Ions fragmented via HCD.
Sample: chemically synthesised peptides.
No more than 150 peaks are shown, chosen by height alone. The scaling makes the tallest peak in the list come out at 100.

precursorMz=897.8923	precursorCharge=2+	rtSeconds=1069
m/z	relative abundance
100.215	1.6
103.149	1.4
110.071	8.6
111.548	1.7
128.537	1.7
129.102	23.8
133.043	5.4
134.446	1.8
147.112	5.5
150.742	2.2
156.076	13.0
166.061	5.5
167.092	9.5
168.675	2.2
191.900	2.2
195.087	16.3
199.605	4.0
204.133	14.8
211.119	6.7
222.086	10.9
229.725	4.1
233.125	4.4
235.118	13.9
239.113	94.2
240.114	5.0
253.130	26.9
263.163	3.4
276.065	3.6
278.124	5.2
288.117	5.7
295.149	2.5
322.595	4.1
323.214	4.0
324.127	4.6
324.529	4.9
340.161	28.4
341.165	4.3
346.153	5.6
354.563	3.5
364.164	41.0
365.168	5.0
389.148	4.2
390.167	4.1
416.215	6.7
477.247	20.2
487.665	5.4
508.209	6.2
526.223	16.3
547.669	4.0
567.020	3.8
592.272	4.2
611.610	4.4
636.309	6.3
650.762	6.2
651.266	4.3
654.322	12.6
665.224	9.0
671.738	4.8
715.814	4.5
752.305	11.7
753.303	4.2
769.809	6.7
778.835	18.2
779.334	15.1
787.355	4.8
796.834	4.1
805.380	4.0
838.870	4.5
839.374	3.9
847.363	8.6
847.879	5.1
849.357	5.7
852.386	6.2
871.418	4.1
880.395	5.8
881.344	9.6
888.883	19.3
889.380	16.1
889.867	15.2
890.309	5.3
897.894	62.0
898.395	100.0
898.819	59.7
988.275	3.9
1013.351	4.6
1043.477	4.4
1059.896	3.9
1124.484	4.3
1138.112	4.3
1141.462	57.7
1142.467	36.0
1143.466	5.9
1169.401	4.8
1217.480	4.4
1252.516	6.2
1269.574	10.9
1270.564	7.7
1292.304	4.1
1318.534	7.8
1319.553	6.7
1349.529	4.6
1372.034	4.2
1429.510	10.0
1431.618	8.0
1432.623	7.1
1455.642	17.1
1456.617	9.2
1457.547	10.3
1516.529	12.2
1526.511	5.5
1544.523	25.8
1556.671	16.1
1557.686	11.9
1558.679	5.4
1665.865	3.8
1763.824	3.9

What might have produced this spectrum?
THTGEKPYEC[Carbamidomethyl]DLC[Carbamidomethyl]GK, near certain, 99%

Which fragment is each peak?
110.071 (H immonium) | 129.102 (y1-18) | 133.043 (C(cam) immonium) | 147.112 (y1) | 204.133 (y2) | 211.119 (a2) | 239.113 (b2) | 240.114 (b2 iso1) | 276.065 (int(C[Carbamidomethyl]D)) | 288.117 (int(TGE)) | 340.161 (b3) | 341.165 (b3 iso1) | 346.153 (y3-18) | 364.164 (y3) | 365.168 (y3 iso1) | 389.148 (int(C[Carbamidomethyl]DL)) | 390.167 (int(PYE)) | 416.215 (int(TGEK)) | 477.247 (y4) | 508.209 (b5-18) | 526.223 (b5) | 592.272 (y5) | 636.309 (b6-18) | 650.762 (b11-18^2) | 651.266 (b11-18^2 iso1) | 654.322 (b6) | 665.224 (int(PYEC[Carbamidomethyl]D)) | 752.305 (y6) | 753.303 (y6 iso1) | 778.835 (y13^2) | 779.334 (y13^2 iso1) | 847.363 (y14^2) | 881.344 (y7) | 888.883 (parent-18^2) | 889.380 (parent-18^2 iso1) | 897.894 (parent^2) | 898.395 (parent^2 iso1) | 1043.477 (b9) | 1141.462 (y9) | 1142.467 (y9 iso1) | 1143.466 (y9 iso2) | 1252.516 (y10-17) | 1269.574 (y10) | 1318.534 (b11) | 1431.618 (b12) | 1432.623 (b12 iso1) | 1556.671 (y13) | 1557.686 (y13 iso1) | 1558.679 (y13 iso2)

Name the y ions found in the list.
y1, y2, y3, y4, y5, y6, y7, y9, y10, y13 and y14.

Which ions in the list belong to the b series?
b2, b3, b5, b6, b9, b11 and b12.